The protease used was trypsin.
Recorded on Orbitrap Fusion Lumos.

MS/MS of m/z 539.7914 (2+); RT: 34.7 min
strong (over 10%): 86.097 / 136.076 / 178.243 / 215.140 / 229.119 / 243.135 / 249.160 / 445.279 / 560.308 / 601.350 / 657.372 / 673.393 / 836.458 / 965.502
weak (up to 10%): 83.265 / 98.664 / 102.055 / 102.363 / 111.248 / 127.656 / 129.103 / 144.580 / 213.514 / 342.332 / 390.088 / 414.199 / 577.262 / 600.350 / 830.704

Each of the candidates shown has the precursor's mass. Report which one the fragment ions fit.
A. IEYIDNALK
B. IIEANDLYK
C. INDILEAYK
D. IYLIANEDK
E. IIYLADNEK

Answer A: IEYIDNALK.

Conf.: 0.99
Fragment ions: 86.097 -> immonium L/I, 102.055 -> immonium E, 129.103 -> y1-H2O, 136.076 -> immonium Y, 215.140 -> a2, 229.119 -> internal-ID, 243.135 -> b2, 414.199 -> internal-IDNA, 445.279 -> y4, 560.308 -> y5, 673.393 -> y6, 836.458 -> y7, 965.502 -> y8